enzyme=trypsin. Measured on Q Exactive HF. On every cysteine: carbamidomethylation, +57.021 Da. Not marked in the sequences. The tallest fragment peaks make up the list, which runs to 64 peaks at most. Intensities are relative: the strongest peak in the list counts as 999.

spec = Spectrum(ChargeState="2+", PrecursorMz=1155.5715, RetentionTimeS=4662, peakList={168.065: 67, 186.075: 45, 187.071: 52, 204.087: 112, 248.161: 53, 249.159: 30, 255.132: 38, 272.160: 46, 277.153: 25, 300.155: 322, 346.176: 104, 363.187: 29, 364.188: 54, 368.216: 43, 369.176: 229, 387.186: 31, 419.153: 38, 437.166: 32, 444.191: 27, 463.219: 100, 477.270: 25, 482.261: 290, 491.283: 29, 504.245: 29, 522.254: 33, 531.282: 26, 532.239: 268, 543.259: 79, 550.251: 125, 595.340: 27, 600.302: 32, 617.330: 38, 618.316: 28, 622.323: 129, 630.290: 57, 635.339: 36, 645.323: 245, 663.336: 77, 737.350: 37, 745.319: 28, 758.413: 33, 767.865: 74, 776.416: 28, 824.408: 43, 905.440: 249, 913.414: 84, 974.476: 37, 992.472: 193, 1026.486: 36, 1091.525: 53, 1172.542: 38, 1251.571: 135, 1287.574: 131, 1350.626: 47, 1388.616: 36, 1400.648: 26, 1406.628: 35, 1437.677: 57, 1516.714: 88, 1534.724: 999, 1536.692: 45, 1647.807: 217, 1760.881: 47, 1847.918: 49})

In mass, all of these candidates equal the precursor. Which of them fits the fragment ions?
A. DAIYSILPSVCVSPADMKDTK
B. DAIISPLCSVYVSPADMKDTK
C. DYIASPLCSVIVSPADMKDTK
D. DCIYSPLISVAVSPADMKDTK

The answer is A, DAIYSILPSVCVSPADMKDTK.

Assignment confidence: very high
Fragment annotation: 1534.724 (y_14), 300.155 (b_3), 532.239 (b_5-18), 905.440 (y_8), 645.323 (b_6-18), 1647.807 (y_15), 992.472 (y_9), 1251.571 (y_11), 622.323 (y_5), 550.251 (b_5), 346.176 (internal IYS-18), 463.219 (b_4), 1516.714 (y_14-18), 543.259 (internal PSVCV), 663.336 (b_6), 767.865 (y_14(2+)), 630.290 (internal PSVCVS), 1437.677 (y_13), 364.188 (internal IYS), 248.161 (y_2), 187.071 (b_2), 1847.918 (y_17), 1760.881 (y_16), 272.160 (a_3), 824.408 (y_15(2+)), 974.476 (b_18(2+)), 737.350 (y_6), 635.339 (a_6), 522.254 (a_5), 758.413 (b_7-18), 249.159 (internal IY-28), 491.283 (y_4), 363.187 (y_3), 776.416 (b_7), 444.191 (internal PSVC), 477.270 (internal IYSI), 277.153 (internal IY)